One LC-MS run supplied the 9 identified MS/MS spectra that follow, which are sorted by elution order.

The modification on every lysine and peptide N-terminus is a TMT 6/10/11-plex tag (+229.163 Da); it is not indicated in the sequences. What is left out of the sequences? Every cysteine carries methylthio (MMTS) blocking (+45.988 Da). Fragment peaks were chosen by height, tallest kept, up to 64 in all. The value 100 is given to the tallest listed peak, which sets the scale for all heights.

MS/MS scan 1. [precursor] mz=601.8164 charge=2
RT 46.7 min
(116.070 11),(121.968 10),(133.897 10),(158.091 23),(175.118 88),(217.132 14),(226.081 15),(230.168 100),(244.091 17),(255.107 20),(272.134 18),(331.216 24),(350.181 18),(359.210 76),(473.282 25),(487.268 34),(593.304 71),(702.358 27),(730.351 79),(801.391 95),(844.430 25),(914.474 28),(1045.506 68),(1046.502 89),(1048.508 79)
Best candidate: EQNEALNR
Confidence: 99%
Fragment matches:
ion	m/z
y1-NH3	158.091
y1	175.118
internal NE-H2O	226.081
intact tag	230.168
internal NE	244.091
y2-NH3	272.134
a1	331.216
b1	359.210
y4	473.282
b2	487.268
precursor-NH3++	593.304
a4	702.358
b4	730.351
b5	801.391
y7	844.430
b6	914.474

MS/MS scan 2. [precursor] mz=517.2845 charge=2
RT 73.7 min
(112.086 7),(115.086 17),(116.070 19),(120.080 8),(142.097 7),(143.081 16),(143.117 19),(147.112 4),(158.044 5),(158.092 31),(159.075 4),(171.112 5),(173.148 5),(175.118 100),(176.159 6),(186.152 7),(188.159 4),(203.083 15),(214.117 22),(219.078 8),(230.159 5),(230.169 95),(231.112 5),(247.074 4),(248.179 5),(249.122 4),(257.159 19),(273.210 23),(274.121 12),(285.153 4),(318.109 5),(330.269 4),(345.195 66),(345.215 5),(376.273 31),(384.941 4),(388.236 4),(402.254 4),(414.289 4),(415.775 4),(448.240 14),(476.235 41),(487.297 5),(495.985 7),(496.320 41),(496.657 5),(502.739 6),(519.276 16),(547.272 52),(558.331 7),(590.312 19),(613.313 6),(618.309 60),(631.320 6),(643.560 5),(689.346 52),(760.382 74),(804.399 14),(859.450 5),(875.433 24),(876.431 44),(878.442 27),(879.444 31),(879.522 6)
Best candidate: DMAAAAVR
Confidence: 99%
Fragment matches:
ion	m/z
imm R-NH3	112.086
internal AA-CO	115.086
internal AA	143.081
internal AV-CO	143.117
y1-NH3	158.092
internal AV	171.112
y1	175.118
internal MA	203.083
internal AAA	214.117
intact tag	230.169
y2-NH3	257.159
internal MAA	274.121
internal AAAA	285.153
b1	345.195
a2	448.240
b2	476.235
y5	487.297
a3	519.276
b3	547.272
y6	558.331
a4	590.312
b4	618.309
b5	689.346
b6	760.382
b7	859.450

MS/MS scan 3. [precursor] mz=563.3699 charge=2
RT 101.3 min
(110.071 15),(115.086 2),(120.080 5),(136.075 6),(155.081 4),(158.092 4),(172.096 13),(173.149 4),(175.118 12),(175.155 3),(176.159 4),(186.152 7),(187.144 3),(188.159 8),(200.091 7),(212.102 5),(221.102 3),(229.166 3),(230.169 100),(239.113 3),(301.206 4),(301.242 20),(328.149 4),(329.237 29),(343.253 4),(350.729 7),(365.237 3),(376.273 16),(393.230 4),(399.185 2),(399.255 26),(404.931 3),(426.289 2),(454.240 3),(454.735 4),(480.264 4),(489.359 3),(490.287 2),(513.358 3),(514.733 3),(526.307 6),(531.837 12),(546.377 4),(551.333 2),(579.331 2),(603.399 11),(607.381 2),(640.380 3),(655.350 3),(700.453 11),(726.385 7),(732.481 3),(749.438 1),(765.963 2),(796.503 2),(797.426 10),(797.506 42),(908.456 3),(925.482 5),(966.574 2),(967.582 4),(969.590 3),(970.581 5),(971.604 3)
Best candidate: VPPGGLK
Confidence: 99%
Fragment matches:
ion	m/z
internal PGG	212.102
intact tag	230.169
a1	301.242
b1	329.237
y5++	350.729
y1	376.273
y6++	399.255
b2	426.289
y2	489.359
y3	546.377
y4	603.399
y5	700.453
y6	797.506

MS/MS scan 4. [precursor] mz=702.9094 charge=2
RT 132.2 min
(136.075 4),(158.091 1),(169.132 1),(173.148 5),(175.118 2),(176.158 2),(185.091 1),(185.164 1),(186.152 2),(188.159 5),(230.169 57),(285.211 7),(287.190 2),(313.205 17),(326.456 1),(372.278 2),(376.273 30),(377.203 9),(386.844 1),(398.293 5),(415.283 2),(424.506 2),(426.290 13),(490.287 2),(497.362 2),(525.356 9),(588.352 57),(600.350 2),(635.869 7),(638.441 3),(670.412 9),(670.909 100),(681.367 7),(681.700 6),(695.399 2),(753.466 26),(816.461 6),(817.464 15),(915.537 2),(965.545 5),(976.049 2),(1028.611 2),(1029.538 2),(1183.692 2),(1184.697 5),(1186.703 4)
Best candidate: M(+15.99)LVIDPDK
Confidence: 99%
Fragment matches:
ion	m/z
intact tag	230.169
y1	376.273
b1	377.203
b2-CH4SO	426.290
b2	490.287
b3-CH4SO	525.356
y3	588.352
b4-CH4SO	638.441
precursor-CH4SO++	670.909
b5-CH4SO	753.466
y5	816.461
b5	817.464
y6	915.537
b7-CH4SO	965.545
y7	1028.611
b7	1029.538

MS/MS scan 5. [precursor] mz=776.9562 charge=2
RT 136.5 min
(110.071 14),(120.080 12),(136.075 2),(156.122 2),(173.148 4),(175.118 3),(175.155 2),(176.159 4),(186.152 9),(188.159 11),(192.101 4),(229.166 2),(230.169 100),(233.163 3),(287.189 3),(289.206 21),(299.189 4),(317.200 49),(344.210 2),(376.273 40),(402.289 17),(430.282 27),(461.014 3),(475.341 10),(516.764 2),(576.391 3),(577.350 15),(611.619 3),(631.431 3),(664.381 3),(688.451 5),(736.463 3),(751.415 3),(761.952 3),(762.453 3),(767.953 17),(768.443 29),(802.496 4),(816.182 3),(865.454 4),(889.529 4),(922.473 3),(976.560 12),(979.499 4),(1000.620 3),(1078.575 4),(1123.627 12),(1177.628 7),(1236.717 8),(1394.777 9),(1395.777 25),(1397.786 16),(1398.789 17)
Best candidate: SLFSSNGGVVK
Confidence: 99%
Fragment matches:
ion	m/z
imm F	120.080
intact tag	230.169
a1	289.206
b1	317.200
y1	376.273
a2	402.289
b2	430.282
y2	475.341
b3	577.350
y4	631.431
b4	664.381
y5	688.451
b5	751.415
precursor-H2O++	767.953
precursor-NH3++	768.443
y6	802.496
b6	865.454
y7	889.529
b7	922.473
y8	976.560
b8	979.499
b9	1078.575
y9	1123.627
b10	1177.628
y10	1236.717

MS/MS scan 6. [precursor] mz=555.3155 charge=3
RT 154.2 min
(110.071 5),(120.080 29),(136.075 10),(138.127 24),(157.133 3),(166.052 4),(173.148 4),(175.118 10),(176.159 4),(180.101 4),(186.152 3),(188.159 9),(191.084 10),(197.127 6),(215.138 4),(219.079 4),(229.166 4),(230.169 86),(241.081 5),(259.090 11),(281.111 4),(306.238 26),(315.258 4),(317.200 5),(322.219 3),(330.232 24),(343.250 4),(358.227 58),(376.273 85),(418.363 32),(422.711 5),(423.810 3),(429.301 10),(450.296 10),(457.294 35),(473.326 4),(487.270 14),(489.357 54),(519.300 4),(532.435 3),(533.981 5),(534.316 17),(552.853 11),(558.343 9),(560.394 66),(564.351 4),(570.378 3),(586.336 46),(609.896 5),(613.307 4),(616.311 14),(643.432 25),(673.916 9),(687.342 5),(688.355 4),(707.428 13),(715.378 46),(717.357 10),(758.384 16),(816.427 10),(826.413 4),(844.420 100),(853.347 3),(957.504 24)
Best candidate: QVEEEIM(+15.99)ALK
Confidence: 99%
Fragment matches:
ion	m/z
internal M(+15.99)A-CO	191.084
internal M(+15.99)A	219.079
intact tag	230.169
internal EE-H2O	241.081
internal EE	259.090
a1	330.232
b1	358.227
y1	376.273
a2	429.301
b2	457.294
y2	489.357
precursor-CH4SO+++	533.981
a3	558.343
y3	560.394
b3	586.336
y4-CH4SO	643.432
y4	707.428
b4	715.378
a5	816.427
b5-H2O	826.413
b5	844.420
b6	957.504

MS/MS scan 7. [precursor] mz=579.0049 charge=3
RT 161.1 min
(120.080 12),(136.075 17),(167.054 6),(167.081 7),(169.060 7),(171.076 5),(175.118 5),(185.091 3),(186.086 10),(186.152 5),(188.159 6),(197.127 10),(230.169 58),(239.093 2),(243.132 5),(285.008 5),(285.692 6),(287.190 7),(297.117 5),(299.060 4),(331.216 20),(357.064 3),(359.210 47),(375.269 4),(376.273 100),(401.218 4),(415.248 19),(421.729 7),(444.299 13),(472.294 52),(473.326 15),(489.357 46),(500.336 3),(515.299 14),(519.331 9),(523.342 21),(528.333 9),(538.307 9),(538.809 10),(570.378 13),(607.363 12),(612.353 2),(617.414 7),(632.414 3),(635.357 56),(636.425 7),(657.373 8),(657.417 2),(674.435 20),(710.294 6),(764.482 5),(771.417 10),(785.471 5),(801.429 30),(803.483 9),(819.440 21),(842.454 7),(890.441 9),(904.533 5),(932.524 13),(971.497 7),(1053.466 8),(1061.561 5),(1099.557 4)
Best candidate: ELYPSLEGQLK
Confidence: 99%
Fragment matches:
ion	m/z
imm Y	136.075
internal PS-H2O	167.081
internal PS	185.091
internal GQ	186.086
intact tag	230.169
internal LE	243.132
a1	331.216
b1	359.210
y1	376.273
a2	444.299
b2	472.294
y2	489.357
a3	607.363
y3	617.414
b3	635.357
y4	674.435
y5-H2O	785.471
b5-H2O	801.429
y5	803.483
b5	819.440
a6	904.533
b6	932.524
b7	1061.561

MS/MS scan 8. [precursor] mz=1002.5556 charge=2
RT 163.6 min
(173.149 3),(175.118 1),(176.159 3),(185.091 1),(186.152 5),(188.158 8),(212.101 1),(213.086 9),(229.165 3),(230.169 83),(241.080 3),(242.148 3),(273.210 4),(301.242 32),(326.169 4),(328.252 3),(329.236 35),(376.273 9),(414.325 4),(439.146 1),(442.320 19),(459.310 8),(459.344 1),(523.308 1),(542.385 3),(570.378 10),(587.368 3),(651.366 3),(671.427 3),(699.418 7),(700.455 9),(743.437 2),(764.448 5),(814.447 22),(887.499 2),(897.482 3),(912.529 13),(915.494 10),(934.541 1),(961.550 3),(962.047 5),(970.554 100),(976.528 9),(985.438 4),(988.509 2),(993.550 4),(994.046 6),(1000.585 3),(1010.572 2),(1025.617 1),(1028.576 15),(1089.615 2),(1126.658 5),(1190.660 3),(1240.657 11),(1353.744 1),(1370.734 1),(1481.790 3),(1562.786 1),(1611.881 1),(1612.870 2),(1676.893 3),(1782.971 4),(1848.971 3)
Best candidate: VLQEDTLPDLQM(+15.99)K
Confidence: 99%
Fragment matches:
ion	m/z
internal PD-CO	185.091
internal PD	213.086
intact tag	230.169
internal LQ	242.148
a1	301.242
internal LPD	326.169
b1	329.236
y1	376.273
a2	414.325
b2	442.320
y2-CH4SO	459.310
y2	523.308
a3	542.385
b3	570.378
y3-CH4SO	587.368
y3	651.366
a4	671.427
b4	699.418
y4-CH4SO	700.455
y4	764.448
b5	814.447
a6	887.499
b6-H2O	897.482
y6-CH4SO	912.529
b6	915.494
precursor-CH4SO++	970.554
y6	976.528
precursor-H2O++	993.550
precursor-NH3++	994.046
a7	1000.585
b7-H2O	1010.572
y7-CH4SO	1025.617
b7	1028.576
y7	1089.615
y8-CH4SO	1126.658
y8	1190.660
b9	1240.657
b10	1353.744
y10-CH4SO	1370.734
b11	1481.790
y11	1562.786

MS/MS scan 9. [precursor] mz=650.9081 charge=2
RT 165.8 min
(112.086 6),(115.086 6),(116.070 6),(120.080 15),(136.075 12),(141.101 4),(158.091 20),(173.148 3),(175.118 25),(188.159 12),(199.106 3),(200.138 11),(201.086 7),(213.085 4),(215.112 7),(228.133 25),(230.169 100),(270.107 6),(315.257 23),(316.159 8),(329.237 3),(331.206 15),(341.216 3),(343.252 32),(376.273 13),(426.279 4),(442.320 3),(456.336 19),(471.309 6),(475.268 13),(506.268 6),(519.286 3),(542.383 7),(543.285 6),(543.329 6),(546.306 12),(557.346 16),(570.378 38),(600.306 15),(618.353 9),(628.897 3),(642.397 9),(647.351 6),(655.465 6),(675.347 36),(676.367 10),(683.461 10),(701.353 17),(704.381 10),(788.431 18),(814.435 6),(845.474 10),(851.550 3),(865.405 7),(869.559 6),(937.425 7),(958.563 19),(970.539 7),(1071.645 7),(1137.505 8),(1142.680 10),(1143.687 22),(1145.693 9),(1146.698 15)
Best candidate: LLNIVSVTGR
Confidence: 99%
Fragment matches:
ion	m/z
imm R-NH3	112.086
y1-NH3	158.091
y1	175.118
y2-NH3	215.112
intact tag	230.169
a1	315.257
y3-NH3	316.159
internal LNI	341.216
b1	343.252
b2	456.336
y5	519.286
a3	542.383
b3	570.378
y6	618.353
precursor-NH3++	642.397
a4	655.465
b4	683.461
y8	845.474
b6-H2O	851.550
b6	869.559
y9	958.563

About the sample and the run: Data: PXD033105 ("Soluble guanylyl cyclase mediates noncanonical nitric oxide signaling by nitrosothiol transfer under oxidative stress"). The study's record names Mus musculus and Rattus norvegicus. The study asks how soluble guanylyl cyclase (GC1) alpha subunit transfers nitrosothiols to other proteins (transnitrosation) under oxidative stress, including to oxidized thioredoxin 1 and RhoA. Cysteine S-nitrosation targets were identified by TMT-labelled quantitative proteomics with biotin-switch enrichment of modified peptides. enzyme=trypsin. Source instrument: Q Exactive HF.